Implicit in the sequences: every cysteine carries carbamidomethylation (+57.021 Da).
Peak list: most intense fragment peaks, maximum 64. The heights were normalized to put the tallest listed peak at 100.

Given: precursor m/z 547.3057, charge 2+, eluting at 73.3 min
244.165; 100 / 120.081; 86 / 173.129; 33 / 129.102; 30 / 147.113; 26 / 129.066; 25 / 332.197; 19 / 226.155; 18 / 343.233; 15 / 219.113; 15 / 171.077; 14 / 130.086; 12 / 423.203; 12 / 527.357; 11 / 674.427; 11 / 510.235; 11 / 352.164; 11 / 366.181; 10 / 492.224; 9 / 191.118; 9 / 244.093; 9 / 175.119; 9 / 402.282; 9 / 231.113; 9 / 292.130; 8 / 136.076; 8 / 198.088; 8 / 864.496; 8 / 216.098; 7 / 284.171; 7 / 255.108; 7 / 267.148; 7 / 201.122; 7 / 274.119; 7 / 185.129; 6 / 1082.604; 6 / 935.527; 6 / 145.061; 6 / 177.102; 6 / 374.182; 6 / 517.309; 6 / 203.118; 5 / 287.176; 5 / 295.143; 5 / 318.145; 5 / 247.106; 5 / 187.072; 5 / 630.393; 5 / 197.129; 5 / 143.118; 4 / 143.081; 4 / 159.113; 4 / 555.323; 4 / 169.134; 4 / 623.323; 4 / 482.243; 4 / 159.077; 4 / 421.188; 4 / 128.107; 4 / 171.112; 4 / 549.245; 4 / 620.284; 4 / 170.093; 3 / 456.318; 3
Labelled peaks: 120.081 imm. F | 129.066 b2 | 129.102 y1-H2O | 130.086 y1-NH3 | 145.061 int. SG | 147.113 y1 | 159.077 int. AS | 169.134 int. VP-CO | 185.129 int. AI | 191.118 int. FA-CO | 197.129 int. VP | 198.088 b3-H2O | 216.098 b3 | 219.113 int. FA | 226.155 y2-H2O | 244.165 y2 | 255.108 b4-H2O | 267.148 int. FF-CO | 274.119 int. SGF-H2O | 292.130 int. SGF | 295.143 int. FF | 332.197 int. FAI | 343.233 y3 | 352.164 int. GFF | 366.181 int. FFA | 423.203 int. GFFA | 456.318 y4 | 527.357 y5 | 549.245 b6-H2O | 620.284 b7-H2O | 674.427 y6
Interpretation: GASGFFAIVPK (confidence 0.99)
Mods: none
Elemental formula: C53H80N12O13
Calculated mass: 1092.5968 Da
Mass error: +0.1 ppm
Explained intensity: 68%
Species: Treponema denticola
Observed mass: 1092.597 Da
Order not fixed by the main ion series: G1-A2, G4-F5

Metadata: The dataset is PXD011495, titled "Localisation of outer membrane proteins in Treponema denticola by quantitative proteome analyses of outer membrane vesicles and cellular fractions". Organism(s): Treponema denticola ATCC 35405. Recorded for this sample: strain: ATCC 35405. Enzyme used for proteolysis: trypsin. For these measurements the instrument was Q Exactive.